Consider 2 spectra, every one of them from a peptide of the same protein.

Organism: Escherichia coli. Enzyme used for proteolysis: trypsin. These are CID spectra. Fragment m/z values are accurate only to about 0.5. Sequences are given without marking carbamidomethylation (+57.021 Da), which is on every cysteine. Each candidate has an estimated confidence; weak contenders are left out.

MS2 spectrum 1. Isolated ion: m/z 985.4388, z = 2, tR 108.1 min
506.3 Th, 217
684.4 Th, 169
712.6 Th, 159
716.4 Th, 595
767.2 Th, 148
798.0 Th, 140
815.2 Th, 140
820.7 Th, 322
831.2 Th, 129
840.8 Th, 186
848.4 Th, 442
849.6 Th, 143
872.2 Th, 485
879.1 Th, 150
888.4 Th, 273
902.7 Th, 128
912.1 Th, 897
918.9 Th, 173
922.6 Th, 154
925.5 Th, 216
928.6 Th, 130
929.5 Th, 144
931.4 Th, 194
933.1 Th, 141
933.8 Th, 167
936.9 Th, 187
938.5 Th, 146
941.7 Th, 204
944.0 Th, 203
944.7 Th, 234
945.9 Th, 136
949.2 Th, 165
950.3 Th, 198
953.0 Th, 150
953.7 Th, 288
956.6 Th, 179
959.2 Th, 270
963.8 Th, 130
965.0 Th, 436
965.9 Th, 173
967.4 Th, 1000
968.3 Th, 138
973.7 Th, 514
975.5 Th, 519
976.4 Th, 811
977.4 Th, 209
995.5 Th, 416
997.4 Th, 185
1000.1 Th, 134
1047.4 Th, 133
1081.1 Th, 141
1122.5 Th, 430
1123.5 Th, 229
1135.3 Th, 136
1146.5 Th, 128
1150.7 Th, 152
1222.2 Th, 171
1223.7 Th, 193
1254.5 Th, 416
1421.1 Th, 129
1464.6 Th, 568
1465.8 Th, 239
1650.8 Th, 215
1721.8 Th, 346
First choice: TPEYDELFSGDPIWATE
Reliability: 99%
Peaks accounted for: 506.3 (y4) | 716.4 (y6) | 848.4 (b7) | 888.4 (y8) | 975.5 (y9) | 976.4 (p-H2O²⁺) | 995.5 (b8) | 1122.5 (y10) | 1123.5 (y10 isotope) | 1254.5 (b11) | 1464.6 (b13) | 1465.8 (b13 isotope) | 1650.8 (b14) | 1721.8 (b15)

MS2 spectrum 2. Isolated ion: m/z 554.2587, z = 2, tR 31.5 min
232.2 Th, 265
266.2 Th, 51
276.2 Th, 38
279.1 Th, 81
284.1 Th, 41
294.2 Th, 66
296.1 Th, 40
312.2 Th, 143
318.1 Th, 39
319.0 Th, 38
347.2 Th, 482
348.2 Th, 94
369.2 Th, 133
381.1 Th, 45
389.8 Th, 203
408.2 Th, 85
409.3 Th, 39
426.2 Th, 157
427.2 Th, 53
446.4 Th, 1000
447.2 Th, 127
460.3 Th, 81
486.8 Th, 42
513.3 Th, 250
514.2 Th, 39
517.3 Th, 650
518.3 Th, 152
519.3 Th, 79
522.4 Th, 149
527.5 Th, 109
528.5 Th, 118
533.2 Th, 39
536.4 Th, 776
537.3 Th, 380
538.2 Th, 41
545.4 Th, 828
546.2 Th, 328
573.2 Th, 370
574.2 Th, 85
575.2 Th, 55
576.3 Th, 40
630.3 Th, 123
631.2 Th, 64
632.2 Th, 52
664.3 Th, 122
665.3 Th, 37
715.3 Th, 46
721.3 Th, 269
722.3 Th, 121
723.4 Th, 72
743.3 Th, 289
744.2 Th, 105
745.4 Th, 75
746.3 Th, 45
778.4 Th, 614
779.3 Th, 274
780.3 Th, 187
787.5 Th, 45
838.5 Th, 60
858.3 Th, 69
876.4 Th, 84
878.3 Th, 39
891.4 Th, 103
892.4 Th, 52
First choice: ESIGGM(ox)GLDGR
Reliability: 99%
Peaks accounted for: 232.2 (y2) | 312.2 (b3-H2O) | 347.2 (y3) | 369.2 (b4-H2O) | 389.8 (y8²⁺) | 426.2 (b5-H2O) | 427.2 (b5-H2O isotope) | 446.4 (y9²⁺) | 460.3 (y4) | 517.3 (y5) | 518.3 (y5 isotope) | 545.4 (p-H2O²⁺) | 573.2 (b6-H2O) | 574.2 (b6-H2O isotope) | 630.3 (b7-H2O) | 631.2 (b7-H2O isotope) | 664.3 (y6) | 665.3 (y6 isotope) | 721.3 (y7) | 722.3 (y7 isotope) | 743.3 (b8-H2O) | 744.2 (b8-H2O isotope) | 778.4 (y8) | 779.3 (y8 isotope) | 858.3 (b9-H2O) | 876.4 (b9) | 891.4 (y9) | 892.4 (y9 isotope)

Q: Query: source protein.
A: Formate acetyltransferase 1 (pflB, P09373).

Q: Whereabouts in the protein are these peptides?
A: TPEYDELFSGDPIWATE (321-337), ESIGGMGLDGR (337-347).

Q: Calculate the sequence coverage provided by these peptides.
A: 27 of 760 residues; coverage 4%.